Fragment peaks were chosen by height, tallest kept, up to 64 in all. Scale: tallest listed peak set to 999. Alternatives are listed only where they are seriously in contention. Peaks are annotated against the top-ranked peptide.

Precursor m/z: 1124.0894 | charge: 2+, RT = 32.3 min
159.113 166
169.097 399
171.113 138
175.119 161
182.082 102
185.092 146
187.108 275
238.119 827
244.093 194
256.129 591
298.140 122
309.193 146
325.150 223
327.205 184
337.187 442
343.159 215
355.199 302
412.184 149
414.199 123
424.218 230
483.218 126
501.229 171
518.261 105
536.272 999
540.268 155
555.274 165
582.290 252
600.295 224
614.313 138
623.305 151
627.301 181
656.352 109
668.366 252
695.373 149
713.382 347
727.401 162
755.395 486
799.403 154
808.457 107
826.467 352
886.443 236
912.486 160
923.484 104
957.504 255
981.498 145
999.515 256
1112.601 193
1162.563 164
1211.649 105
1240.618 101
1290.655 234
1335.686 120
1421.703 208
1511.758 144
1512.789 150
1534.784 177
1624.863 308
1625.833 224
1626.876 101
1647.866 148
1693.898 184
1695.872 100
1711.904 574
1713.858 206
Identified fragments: 536.27 = y_5, 238.12 = int. SPA-H2O, 256.13 = int. SPA, 1711.90 = b_16, 337.19 = int. KPE-H2O, 169.10 = int. PA, 826.47 = b_8, 713.38 = b_7, 1624.86 = b_15, 355.20 = int. KPE, 187.11 = int. SV, 957.50 = b_9, 582.29 = b_6-H2O, 1290.66 = y_12, 600.30 = b_6, 343.16 = int. VDQ, 1421.70 = y_13, 244.09 = int. DQ, 1693.90 = b_16-H2O, 627.30 = int. PEAELS, 1534.78 = y_14, 501.23 = b_5, 159.11 = int. SV-CO, 1162.56 = y_11, 540.27 = int. PEAEL, 623.31 = y_6, 695.37 = b_7-H2O, 1647.87 = y_15, 185.09 = int. SP, 1511.76 = b_14, 171.11 = b_2, 483.22 = b_5-H2O, 414.20 = b_4, 298.14 = int. PEA, 656.35 = b_12 2+, 808.46 = b_8-H2O, 518.26 = y_5-H2O, 182.08 = y_1
Leading candidate: AVDQSVLLMKPEAELSPASVY
Probability: 90%
Not ruled out: none in contention
Mods: none | Monoisotopic mass: 2246.1504 Da | Precursor error: +6.1 ppm | Share of listed intensity explained: 68% | Bond coverage: 13 of 20 | Precursor neutral mass: 2246.164 Da

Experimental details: The proteins had been digested by trypsin. The instrument in this experiment was Orbitrap Exploris 240; ions were fragmented by HCD.